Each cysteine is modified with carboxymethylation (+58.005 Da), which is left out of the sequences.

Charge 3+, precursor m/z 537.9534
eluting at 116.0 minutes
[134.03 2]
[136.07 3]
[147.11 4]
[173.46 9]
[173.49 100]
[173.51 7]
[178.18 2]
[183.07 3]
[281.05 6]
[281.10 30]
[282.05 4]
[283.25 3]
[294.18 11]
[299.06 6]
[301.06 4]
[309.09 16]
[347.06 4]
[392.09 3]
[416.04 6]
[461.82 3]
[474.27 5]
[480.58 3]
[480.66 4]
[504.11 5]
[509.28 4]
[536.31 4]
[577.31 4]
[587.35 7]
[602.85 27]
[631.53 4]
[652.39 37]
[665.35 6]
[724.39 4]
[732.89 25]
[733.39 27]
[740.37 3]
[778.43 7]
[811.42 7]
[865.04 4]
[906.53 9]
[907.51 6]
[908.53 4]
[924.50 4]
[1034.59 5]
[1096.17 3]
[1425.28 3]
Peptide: FCVGLQKIEEIFK
Assignment confidence: very strong
Mods: only the fixed ones | Elemental formula: C75H118N16O21S | Mass error: +0.3 ppm | Backbone bonds with an ion: 10 of 12 | Measured neutral mass: 1610.838 Da | Residues whose order the peaks leave open: G4-L5, E10-I11
Peak labels:
147.11 y1
294.18 y2
536.31 y4
665.35 y5
778.43 y6
906.53 y7
1034.59 y8
602.85 y10++
652.39 y11++
732.89 y12++
309.09 b2
509.28 y8-NH3++
281.10 a2
733.39 y12++ iso1

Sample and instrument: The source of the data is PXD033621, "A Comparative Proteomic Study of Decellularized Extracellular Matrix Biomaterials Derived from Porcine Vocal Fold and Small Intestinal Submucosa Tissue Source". The sample was obtained from Sus scrofa. Protein digestion was performed with trypsin. The measurements were made on Orbitrap Fusion.